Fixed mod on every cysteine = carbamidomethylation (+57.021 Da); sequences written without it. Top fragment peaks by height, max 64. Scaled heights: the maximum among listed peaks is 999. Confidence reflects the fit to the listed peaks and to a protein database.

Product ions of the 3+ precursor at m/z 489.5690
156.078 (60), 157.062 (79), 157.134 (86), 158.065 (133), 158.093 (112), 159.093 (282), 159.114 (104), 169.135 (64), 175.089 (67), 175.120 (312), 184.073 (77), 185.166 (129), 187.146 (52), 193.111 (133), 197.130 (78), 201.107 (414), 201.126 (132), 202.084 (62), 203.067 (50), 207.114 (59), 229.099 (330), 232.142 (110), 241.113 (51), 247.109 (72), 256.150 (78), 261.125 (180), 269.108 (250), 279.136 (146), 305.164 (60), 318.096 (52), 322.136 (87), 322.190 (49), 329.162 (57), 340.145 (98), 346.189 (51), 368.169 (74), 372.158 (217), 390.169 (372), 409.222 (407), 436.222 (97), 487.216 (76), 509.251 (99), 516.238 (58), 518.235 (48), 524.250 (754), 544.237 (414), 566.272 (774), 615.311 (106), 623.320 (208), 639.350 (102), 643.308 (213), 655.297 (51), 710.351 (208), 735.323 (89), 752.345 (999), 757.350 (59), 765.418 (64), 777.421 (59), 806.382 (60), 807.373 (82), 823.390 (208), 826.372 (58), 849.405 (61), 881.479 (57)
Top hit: HMAFGVNSVDSFR
Estimated probability: 0.99
Modifications: none
Precursor mass error: +5.4 ppm
Matched intensity: 36%
Cleavages seen: 11 of 12
Observed mass: 1465.685 Da
Termini: one end was not made by the enzyme
Residues the ladder does not order: H1-M2
Peak labels:
524.250,y4
544.237,b5
409.222,y3
175.120,y1
269.108,b2
643.308,b6
710.351,y6
623.320,y5
158.093,y1-NH3
615.311,a6
340.145,b3
322.136,b3-H2O
807.373,y7-NH3
487.216,b4
305.164,y2-NH3
806.382,y7-H2O
757.350,b7
516.238,a5
826.372,b8-H2O
241.113,a2
322.190,y2

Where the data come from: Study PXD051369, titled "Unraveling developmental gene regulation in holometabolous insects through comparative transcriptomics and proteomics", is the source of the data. Species: Bombyx mori. Cryo-milled whole animals lysed in LDS/DTT, short NuPAGE gel run, in-gel trypsin digestion, C18 StageTips; 50 cm C18 nanoLC, Orbitrap Exploris 480, positive mode, top-20 DDA; MaxQuant LFQ. Experimental condition: material: whole animal; time: egg, freshly laid (white); stage: egg. Proteins were subjected to digestion with trypsin. Acquisition: HCD on Orbitrap Exploris 480.